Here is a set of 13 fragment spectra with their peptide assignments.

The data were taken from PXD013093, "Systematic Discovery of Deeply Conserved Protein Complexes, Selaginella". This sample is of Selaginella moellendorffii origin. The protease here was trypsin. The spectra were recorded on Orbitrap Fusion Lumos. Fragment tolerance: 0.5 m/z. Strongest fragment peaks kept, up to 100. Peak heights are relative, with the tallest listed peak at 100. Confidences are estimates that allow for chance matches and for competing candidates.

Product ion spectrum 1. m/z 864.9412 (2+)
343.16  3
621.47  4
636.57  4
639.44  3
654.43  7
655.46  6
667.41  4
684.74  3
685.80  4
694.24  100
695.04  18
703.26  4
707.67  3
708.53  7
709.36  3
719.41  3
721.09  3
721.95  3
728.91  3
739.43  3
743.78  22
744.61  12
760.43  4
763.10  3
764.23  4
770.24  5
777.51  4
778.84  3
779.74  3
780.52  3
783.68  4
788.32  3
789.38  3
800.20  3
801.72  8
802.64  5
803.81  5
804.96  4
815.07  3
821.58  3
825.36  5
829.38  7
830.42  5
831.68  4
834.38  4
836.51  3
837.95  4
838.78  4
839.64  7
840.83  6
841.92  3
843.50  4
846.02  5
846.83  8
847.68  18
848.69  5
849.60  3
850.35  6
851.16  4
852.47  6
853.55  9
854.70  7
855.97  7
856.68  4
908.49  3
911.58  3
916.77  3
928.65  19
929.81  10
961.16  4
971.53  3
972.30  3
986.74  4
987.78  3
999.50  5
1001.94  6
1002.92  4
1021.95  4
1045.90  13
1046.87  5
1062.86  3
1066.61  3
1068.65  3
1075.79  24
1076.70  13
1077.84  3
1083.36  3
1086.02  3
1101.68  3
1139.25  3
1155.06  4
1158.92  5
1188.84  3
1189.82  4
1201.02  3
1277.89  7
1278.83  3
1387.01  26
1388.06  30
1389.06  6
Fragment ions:
y6 621.47
y7 +S 708.53
y9 +GY 928.65
y10 +F 1075.79
y11 +L 1188.84
y13 +PT 1387.01
y13(2+) 694.24
y14(2+) +V 743.78
b7 801.72
y8-H2O 853.55
y9-NH3 911.58
b7-H2O 783.68
y7+i 709.36
y9+i 929.81
y10+i 1076.70
Interpretation: GWVPTLFGYSAQGAFK (prob. 99%)
Intensity explained: 38% | Cleavages seen: 7 of 15 | Measured neutral mass: 1727.868 Da

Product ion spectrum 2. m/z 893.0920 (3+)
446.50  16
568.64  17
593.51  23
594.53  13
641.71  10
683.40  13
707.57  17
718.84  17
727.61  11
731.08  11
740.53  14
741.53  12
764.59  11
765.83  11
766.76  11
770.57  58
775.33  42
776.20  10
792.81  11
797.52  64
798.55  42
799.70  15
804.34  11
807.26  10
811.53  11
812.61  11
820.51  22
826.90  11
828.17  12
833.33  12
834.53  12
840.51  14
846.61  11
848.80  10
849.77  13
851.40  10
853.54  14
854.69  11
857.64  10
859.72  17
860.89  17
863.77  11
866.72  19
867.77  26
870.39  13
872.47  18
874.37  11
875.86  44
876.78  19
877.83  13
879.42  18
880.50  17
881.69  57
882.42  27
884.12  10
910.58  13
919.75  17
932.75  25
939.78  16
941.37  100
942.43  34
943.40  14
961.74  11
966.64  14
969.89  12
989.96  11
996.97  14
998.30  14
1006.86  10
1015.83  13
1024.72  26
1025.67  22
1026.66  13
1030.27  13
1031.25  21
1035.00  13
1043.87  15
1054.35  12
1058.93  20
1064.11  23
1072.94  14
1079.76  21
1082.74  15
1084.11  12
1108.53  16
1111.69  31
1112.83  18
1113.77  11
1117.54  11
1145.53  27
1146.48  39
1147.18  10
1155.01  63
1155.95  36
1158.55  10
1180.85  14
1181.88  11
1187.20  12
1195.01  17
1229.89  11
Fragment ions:
y4 446.50
y5 +F 593.51
y6 +M(+15.99) 740.53
y7 +G 797.52
y8 +L 910.58
y9 +N 1024.72
y10 +S 1111.69
y16(2+) 859.72
y18(2+) +YN 998.30
y21(2+) +PSE 1155.01
b6 683.40
b7 +Y 846.61
b13(2+) 727.61
b17(2+) 941.37
b18(2+) +G 969.89
b14-H2O(2+) 775.33
b16-H2O(2+) 875.86
y7+i 798.55
y10+i 1112.83
Interpretation: QLQPSEYNSGTFTLSNLGM(+15.99)FGVDR (prob. 90%)
Intensity explained: 30% | Cleavages seen: 12 of 23 | Measured neutral mass: 2676.254 Da

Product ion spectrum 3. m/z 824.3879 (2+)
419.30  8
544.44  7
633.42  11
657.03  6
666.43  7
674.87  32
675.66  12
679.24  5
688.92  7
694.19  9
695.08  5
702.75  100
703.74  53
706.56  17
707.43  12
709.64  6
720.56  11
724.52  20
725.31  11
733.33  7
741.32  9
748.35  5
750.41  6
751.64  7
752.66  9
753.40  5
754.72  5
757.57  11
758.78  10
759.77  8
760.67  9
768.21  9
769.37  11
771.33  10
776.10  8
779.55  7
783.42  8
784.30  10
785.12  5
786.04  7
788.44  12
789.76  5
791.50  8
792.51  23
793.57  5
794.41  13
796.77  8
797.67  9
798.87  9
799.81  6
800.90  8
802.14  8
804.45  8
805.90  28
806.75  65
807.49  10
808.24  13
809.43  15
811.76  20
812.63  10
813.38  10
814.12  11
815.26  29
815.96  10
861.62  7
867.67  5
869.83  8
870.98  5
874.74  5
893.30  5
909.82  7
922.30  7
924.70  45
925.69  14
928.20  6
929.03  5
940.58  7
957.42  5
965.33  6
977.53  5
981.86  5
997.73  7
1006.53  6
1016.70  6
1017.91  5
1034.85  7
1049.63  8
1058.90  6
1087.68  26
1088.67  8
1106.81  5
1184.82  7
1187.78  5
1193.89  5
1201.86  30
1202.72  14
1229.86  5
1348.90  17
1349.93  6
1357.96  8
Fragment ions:
y6 633.42
y7 +S 720.56
y8 +M(+15.99) 867.67
y9 +G 924.70
y10 +Y 1087.68
y11 +N 1201.86
y12 +F 1348.90
y12(2+) 674.87
b6 724.52
b11 1229.86
b12 +Q 1357.96
b6-H2O 706.56
b9-H2O 997.73
y9+i 925.69
y10+i 1088.67
y11+i 1202.72
y12+i 1349.93
Interpretation: EAVFNYGM(+15.99)STIQSGK (prob. 99%)
Intensity explained: 24% | Cleavages seen: 9 of 14 | Taxon: Selaginella moellendorffii | Measured neutral mass: 1646.761 Da

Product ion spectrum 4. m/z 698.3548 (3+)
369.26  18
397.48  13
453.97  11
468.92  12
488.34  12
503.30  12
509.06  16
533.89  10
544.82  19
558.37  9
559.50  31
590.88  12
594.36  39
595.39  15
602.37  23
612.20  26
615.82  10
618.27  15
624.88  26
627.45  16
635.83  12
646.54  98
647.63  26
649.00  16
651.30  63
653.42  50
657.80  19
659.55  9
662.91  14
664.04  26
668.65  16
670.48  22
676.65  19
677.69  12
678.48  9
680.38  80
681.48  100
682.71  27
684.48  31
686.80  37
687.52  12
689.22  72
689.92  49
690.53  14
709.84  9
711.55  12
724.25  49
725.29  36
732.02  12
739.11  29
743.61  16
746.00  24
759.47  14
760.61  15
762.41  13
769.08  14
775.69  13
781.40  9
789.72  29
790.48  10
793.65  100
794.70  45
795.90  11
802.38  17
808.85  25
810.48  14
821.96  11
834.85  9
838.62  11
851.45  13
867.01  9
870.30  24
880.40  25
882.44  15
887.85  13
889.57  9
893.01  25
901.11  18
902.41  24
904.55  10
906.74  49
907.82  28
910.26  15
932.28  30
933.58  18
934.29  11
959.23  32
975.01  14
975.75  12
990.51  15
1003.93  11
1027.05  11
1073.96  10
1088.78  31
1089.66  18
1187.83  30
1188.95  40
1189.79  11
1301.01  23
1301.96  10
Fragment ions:
y5 559.50
y6 +S 646.54
y7 +F 793.65
y8 +I 906.74
b7 904.55
b9 +AL 1088.78
b10 +V 1187.83
b10(2+) 594.36
b11(2+) +I 651.30
y6+i 647.63
y7+i 794.70
y8+i 907.82
b9+i 1089.66
Interpretation: YGEYLYDALVIFSPSVEK (prob. 99%)
Intensity explained: 24% | Cleavages seen: 6 of 17 | Measured neutral mass: 2092.043 Da

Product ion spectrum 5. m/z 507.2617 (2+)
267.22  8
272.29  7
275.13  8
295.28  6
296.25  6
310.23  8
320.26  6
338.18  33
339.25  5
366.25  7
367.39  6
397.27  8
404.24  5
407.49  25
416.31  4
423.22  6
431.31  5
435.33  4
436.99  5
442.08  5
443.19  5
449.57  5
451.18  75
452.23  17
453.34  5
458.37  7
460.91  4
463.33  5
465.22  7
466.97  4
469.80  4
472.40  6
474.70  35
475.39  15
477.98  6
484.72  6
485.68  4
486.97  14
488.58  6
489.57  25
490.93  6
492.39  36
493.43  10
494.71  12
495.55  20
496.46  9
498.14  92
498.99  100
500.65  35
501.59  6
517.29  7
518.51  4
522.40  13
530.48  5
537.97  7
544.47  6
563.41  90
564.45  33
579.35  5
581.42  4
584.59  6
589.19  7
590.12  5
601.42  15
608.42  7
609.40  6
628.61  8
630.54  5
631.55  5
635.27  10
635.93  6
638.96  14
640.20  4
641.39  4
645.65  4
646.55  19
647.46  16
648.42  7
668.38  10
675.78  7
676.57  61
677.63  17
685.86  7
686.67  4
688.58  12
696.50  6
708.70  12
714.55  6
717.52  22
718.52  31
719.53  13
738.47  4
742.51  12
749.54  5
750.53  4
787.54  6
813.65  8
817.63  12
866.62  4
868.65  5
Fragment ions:
y2 +PR 272.29
y3 +Y 435.33
y4 +G 492.39
y5 +A 563.41
y6 +I 676.57
y7(2+) +H 407.49
b3 +(+42.01)-ASH 338.18
b5 +IA 522.40
b6 +G 579.35
b7 +Y 742.51
b3-H2O 320.26
a3 310.23
y8(2+) or b4 451.18
precursor-H2O(2+) 498.14
y4+i 493.43
y5+i 564.45
y6+i 677.63
Interpretation: (+42.01)-ASHIAGYPR (prob. 99%)
Intensity explained: 40% | Cleavages seen: 6 of 8 | Measured neutral mass: 1012.509 Da

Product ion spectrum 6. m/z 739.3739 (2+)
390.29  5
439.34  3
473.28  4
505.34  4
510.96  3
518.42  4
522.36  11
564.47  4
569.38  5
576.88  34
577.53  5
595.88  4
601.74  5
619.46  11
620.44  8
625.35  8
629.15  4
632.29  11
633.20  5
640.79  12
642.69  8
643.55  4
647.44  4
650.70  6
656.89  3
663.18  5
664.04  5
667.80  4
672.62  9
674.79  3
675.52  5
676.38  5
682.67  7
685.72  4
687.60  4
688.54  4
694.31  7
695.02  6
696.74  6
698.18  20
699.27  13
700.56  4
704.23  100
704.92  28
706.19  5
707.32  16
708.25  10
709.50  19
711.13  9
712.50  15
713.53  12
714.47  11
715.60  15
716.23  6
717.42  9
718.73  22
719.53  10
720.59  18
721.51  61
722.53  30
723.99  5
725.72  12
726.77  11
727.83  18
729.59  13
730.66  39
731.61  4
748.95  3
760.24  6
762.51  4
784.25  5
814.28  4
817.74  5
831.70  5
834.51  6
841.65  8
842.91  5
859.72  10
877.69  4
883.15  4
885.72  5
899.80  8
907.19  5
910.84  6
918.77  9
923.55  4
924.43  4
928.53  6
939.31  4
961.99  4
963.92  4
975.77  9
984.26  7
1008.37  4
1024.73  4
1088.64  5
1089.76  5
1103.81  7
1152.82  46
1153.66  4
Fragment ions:
y3 +NTR 390.29
y5 +TQ 619.46
y14(2+) 711.13
b9 760.24
b12 +VTQ 1088.64
precursor-H2O(2+) 730.66
Interpretation: GAM(+15.99)VGAGSLVTQNTR (prob. 90%)
Intensity explained: 7% | Cleavages seen: 4 of 14 | Taxon: Selaginella moellendorffii | Measured neutral mass: 1476.733 Da

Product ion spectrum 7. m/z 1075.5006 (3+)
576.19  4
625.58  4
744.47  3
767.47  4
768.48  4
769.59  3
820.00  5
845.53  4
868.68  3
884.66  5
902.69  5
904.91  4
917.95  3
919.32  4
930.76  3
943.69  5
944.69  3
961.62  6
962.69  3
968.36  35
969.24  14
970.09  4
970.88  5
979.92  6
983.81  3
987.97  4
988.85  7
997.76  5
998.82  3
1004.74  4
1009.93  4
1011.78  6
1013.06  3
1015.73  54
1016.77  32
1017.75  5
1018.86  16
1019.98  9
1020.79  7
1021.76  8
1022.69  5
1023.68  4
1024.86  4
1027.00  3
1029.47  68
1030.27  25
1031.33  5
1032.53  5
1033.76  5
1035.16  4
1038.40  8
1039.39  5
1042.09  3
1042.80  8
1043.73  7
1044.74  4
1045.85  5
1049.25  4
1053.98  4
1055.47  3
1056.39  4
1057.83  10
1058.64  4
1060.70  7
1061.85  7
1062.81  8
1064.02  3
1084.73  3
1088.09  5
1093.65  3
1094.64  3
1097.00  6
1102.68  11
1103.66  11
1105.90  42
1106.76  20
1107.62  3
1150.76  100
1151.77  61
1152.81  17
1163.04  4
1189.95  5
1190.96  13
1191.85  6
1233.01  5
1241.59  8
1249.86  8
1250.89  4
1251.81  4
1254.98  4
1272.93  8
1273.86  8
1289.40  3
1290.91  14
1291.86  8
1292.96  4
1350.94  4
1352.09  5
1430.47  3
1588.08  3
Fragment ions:
y10 1150.76
y11 +V 1249.86
y12 +T 1350.94
y18(2+) 968.36
y19(2+) +T 1018.86
y21(2+) +SS 1105.90
y23(2+) +GI 1190.96
b7 744.47
b8 +T 845.53
b9 +G 902.69
b10 +I 1015.73
b11 +S 1102.68
b13 +ST 1290.91
b21(2+) 1038.40
b11-H2O 1084.73
b13-H2O 1272.93
b21-H2O(2+) 1029.47
b10+i 1016.77
y10+i 1151.77
y11+i 1250.89
b13-H2O+i 1273.86
Interpretation: EAVESDITGISSTPAETGETVPADEITDFDK (prob. 90%)
Intensity explained: 53% | Cleavages seen: 10 of 30 | Measured neutral mass: 3223.480 Da

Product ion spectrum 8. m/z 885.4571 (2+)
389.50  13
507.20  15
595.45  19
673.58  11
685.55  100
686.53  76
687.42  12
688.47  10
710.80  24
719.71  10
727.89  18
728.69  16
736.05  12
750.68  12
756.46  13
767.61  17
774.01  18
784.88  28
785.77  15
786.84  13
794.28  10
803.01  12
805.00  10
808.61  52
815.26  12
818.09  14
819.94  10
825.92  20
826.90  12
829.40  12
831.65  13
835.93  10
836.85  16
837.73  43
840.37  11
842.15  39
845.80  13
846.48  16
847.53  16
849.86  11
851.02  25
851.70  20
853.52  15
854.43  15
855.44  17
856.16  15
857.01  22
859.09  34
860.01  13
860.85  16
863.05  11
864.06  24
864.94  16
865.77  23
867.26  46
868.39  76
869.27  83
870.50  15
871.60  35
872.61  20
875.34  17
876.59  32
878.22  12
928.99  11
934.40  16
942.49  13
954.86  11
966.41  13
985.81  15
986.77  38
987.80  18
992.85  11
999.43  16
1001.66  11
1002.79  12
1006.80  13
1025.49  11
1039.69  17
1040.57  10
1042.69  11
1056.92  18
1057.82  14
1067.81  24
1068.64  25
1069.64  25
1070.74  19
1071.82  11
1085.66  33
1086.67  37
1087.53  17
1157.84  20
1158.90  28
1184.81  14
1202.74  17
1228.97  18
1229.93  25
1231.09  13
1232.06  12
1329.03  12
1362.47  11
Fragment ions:
y6 685.55
y8 +SV 871.60
y9 +N 985.81
y11 +TA 1157.84
y12 +A 1228.97
b10 986.77
b11 +V 1085.66
b6-H2O 595.45
b11-NH3 1068.64
y7-NH3 or b8-H2O 767.61
precursor-H2O(2+) 876.59
y8+i 872.61
b10+i 987.80
Interpretation: TPDEVATANSVPVNSLR (prob. 99%)
Intensity explained: 19% | Cleavages seen: 6 of 16 | Measured neutral mass: 1768.900 Da

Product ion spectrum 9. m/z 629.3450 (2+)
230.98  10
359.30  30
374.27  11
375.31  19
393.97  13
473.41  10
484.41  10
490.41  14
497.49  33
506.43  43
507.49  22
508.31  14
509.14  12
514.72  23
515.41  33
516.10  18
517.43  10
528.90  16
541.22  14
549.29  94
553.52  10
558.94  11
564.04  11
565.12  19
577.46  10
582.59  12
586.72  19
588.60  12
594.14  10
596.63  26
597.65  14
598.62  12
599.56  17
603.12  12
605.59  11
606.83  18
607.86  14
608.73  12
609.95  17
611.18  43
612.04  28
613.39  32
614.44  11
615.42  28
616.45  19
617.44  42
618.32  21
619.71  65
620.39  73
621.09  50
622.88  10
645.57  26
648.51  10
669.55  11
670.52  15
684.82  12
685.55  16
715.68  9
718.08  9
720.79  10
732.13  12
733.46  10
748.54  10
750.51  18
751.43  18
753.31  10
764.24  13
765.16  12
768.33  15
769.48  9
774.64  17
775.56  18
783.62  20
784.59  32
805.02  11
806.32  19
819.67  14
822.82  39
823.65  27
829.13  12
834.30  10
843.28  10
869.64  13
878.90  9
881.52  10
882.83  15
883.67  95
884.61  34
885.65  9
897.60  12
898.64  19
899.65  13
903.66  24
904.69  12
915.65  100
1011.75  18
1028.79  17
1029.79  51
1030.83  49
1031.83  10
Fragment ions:
y5 588.60
y6 +G 645.57
y7 +E 774.64
y8 +E 903.66
b5 484.41
b6 +E 613.39
b7 +G 670.52
b9 +QA 869.64
precursor-H2O(2+) 620.39
b6+i 614.44
y8+i 904.69
Interpretation: AGLIEEGQATLR (prob. 90%)
Intensity explained: 12% | Cleavages seen: 5 of 11 | Measured neutral mass: 1256.675 Da

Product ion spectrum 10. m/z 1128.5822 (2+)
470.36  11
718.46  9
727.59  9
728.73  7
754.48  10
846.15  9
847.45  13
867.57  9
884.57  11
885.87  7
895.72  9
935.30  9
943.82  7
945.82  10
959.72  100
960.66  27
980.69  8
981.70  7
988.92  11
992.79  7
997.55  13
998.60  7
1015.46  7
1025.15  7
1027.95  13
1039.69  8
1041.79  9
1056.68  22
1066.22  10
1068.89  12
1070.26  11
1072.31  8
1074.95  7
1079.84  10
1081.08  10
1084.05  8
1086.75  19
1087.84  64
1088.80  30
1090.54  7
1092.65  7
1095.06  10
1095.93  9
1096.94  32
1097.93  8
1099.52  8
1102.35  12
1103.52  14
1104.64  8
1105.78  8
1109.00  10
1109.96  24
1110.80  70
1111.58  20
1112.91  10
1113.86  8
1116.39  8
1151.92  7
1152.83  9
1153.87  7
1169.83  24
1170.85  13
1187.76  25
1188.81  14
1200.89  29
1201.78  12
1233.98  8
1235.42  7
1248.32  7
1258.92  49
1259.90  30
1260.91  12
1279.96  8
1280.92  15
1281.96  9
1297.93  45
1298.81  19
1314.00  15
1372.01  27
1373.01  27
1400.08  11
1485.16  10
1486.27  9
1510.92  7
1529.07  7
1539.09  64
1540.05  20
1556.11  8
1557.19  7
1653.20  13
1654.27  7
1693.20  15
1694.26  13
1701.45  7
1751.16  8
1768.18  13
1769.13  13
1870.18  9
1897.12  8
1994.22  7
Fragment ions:
y8 959.72
y9 +Q 1087.84
y10 +L 1200.89
y11 +L 1314.00
y13 +PQ 1539.09
y14 +N 1653.20
b6 718.46
b8 +PQ 943.82
b9 +L 1056.68
b10 +L 1169.83
b11 +Q 1297.93
b9-NH3 1039.69
b10-H2O 1151.92
b10-NH3 1152.83
b11-H2O 1279.96
b11-NH3 1280.92
y8+i 960.66
y9+i 1088.80
b10-NH3+i 1153.87
b10+i 1170.85
y10+i 1201.78
b11-NH3+i 1281.96
b11+i 1298.81
y13+i 1540.05
y14+i 1654.27
Interpretation: TM(+15.99)VQQNPQLLQPM(+15.99)LQELGR (prob. 90%)
Intensity explained: 39% | Cleavages seen: 6 of 18 | Measured neutral mass: 2255.150 Da

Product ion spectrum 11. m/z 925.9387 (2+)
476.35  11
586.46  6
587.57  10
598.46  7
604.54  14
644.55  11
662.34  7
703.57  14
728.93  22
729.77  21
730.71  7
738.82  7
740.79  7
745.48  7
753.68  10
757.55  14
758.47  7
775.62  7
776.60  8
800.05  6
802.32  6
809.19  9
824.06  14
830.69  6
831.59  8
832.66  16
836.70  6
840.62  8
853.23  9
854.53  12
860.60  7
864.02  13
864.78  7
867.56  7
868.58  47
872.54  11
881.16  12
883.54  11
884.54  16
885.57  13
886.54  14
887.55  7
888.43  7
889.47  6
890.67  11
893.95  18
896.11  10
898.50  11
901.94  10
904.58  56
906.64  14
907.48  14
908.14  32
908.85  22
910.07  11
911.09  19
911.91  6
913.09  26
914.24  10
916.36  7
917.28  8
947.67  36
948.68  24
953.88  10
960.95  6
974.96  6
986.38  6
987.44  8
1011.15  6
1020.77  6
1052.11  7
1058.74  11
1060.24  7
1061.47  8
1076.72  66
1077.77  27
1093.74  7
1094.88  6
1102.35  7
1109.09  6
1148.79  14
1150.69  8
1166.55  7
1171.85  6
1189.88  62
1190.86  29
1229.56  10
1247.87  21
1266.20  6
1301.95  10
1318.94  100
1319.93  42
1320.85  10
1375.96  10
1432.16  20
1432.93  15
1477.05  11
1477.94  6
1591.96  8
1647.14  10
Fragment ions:
y4 476.35
y5 +Q 604.54
y6 +V 703.57
y7 +E 832.66
y8 +D 947.67
y9 +E 1076.72
y10 +L 1189.88
y11 +E 1318.94
y14 +SQL 1647.14
y14(2+) 824.06
b6 662.34
b7 +L 775.62
b8 +E 904.58
b10 +DE 1148.79
b11 +V 1247.87
b12 +Q 1375.96
b14 +TD 1591.96
y9-H2O 1058.74
y10-H2O 1171.85
b6-H2O 644.55
b7-H2O 757.55
b8-H2O 886.54
precursor-H2O(2+) 917.28
y8+i 948.68
y9+i 1077.77
y10+i 1190.86
y11+i 1319.93
Interpretation: GM(+15.99)SQLELEDEVQTDLK (prob. 99%)
Intensity explained: 46% | Cleavages seen: 10 of 15 | Measured neutral mass: 1849.863 Da

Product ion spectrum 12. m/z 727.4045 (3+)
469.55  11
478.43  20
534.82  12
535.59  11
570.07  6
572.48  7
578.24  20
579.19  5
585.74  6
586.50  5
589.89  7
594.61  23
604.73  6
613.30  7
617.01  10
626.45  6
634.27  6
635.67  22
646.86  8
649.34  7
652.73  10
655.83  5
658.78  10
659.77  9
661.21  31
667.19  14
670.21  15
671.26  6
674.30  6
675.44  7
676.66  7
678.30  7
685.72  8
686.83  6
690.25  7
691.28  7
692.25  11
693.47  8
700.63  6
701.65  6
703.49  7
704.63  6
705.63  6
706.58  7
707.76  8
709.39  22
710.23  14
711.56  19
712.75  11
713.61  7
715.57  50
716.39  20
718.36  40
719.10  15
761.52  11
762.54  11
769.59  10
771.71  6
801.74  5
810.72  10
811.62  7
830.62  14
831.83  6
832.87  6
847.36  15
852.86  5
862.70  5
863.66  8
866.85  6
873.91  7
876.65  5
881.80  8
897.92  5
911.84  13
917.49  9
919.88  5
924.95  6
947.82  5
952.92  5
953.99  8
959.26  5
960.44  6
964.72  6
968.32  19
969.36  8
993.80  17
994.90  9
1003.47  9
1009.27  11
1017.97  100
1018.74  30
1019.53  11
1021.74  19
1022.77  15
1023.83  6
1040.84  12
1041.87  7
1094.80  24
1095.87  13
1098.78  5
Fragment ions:
y6 715.57
y7 +D 830.62
y8 +Y 993.80
y9 +T 1094.80
b4 478.43
b11(2+) 594.61
b15(2+) 847.36
b16(2+) +E 911.84
b17(2+) +L 968.32
b18(2+) +V 1017.97
b12-H2O(2+) 667.19
y6+i 716.39
y8+i 994.90
y9+i 1095.87
Interpretation: HNLLPPVTTLTYDNLELVK (prob. 99%)
Intensity explained: 30% | Cleavages seen: 9 of 18 | Measured neutral mass: 2179.192 Da

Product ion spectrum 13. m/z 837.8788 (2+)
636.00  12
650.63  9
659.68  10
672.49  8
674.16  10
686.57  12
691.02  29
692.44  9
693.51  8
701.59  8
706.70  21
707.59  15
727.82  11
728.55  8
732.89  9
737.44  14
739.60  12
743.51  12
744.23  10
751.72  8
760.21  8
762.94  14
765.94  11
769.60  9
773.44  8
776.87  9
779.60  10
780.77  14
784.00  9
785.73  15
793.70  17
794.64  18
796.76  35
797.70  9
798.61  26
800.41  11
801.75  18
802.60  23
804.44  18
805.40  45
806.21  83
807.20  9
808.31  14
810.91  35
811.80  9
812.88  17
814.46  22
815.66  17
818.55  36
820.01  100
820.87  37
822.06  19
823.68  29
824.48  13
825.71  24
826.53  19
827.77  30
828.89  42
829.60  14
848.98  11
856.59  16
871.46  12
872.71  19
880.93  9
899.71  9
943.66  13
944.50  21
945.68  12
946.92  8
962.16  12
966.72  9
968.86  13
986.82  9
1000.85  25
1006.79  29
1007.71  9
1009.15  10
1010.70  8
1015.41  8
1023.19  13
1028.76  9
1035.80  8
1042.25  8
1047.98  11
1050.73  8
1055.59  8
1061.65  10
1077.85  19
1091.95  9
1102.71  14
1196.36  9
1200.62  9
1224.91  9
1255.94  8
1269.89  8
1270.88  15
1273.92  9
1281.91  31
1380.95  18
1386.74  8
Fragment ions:
y9 1006.79
y10 +A 1077.85
y11 +M(+15.99) 1224.91
y12 +G 1281.91
y13 +V 1380.95
b8 871.46
b13 1386.74
b10-H2O 1055.59
b12-H2O 1255.94
precursor-H2O(2+) 828.89
y9+i 1007.71
Interpretation: FM(+15.99)VGM(+15.99)ASDDSSLLNR (prob. 90%)
Intensity explained: 12% | Cleavages seen: 7 of 14 | Taxon: Selaginella moellendorffii | Measured neutral mass: 1673.743 Da